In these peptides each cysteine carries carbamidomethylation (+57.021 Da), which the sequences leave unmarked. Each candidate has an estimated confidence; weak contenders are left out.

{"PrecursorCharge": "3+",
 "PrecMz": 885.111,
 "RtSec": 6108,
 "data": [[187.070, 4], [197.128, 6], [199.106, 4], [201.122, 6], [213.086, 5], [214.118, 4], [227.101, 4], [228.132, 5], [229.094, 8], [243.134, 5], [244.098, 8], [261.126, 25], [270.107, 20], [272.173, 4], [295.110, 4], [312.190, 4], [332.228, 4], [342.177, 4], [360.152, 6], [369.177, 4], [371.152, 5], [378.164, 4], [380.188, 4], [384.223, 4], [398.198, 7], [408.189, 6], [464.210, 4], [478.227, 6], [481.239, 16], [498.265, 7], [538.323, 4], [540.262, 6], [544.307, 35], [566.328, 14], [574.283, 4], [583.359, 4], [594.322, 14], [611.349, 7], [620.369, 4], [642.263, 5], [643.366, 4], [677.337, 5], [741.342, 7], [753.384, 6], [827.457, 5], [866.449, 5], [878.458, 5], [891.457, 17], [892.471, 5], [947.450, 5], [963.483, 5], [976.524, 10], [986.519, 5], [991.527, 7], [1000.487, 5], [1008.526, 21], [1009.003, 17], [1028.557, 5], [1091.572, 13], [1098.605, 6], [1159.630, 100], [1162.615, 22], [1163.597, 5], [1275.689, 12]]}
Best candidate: LM[+15.9949]FETPGDVSGEVLATVTM[+15.9949]VPDGKK
Probability correct: 90%
PTMs: oxidation on M2 and oxidation on M19
Formula: C115H189N27O40S2
Calculated monoisotopic mass: 2652.3027 Da
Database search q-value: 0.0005
Order taken from the database: L1-M2, E4-T5, P6-V13, T16-V17, T18-M19, P21-D22, G23-K25
Annotation: 544.307 = y5 | 261.126 = b2 | 1162.615 = y11 | 1008.526 = y20^2 | 270.107 = PGD internal | 891.457 = y8 | 1091.572 = y10 | 1275.689 = y12 | 408.189 = b3 | 360.152 = FET-H2O internal | 1098.605 = y11-CH4SO | 197.128 = b2-CH4SO | 827.457 = y8-CH4SO | 371.152 = TPGD internal | 643.366 = y6 | 378.164 = FET internal | 369.177 = PGDV internal | 332.228 = y3 | 574.283 = b5-CH4SO

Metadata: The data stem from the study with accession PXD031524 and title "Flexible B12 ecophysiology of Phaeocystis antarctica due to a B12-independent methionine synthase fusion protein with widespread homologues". The material is from Phaeocystis antarctica. The study examines how the Antarctic haptophyte Phaeocystis antarctica responds to a matrix of iron and vitamin B12 conditions, testing whether it requires B12. Cultures were analysed by label-free shotgun proteomics with proteogenomics, which detected a B12-independent methionine synthase fusion protein (MetE-fusion). The digesting enzyme was trypsin. Acquisition was done on Q Exactive.